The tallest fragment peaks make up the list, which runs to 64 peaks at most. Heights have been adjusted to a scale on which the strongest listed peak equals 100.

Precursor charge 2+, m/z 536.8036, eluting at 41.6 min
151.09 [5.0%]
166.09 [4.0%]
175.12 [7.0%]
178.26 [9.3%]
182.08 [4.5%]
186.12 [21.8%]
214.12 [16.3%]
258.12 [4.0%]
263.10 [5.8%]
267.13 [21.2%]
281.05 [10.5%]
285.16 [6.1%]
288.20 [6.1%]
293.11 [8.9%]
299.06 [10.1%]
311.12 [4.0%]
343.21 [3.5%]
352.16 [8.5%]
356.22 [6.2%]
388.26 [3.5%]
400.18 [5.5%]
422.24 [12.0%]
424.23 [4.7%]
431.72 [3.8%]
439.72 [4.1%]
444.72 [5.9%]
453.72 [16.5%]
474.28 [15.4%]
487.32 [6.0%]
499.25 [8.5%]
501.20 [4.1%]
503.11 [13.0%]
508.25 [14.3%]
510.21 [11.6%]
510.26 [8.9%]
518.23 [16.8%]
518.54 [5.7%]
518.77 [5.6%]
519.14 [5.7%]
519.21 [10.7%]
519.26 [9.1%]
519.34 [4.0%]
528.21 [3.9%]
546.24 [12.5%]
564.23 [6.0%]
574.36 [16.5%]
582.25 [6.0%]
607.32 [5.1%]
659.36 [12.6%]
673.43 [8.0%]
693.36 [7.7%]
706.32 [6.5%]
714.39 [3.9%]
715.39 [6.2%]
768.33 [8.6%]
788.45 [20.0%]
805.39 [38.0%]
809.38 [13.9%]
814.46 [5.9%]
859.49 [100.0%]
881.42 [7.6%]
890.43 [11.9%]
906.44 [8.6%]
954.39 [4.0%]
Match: NVADVSVLQK
Posterior probability: 99%
Monoisotopic mass: 1071.5924 Da
Mass error: +0.2 ppm
Cleavages seen: 6 of 9
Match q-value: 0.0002
Protein: Cytoplasmic dynein 1 heavy chain 1 (DYNC1H1, Q14204)
Organism: Homo sapiens
Order taken from the database: N1-V2, L8-K10
Peak identities: 388.26 (y3); 487.32 (y4); 574.36 (y5); 673.43 (y6); 788.45 (y7); 859.49 (y8); 214.12 (b2); 285.16 (b3); 400.18 (b4); 499.25 (b5); 186.12 (a2)
Apparently also in the isolation window: FDSDVGEFR [z=2] - 175.12 (y1); 263.10 (b2); 508.25 (y4); 564.23 (b5); 607.32 (y5); 809.38 (y7)

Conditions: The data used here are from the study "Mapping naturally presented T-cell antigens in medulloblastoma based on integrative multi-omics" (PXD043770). Source species: Homo sapiens. Peptides analyzed as is, no protease digest. For these measurements the instrument was Orbitrap Fusion Lumos and fragmentation was done by CID.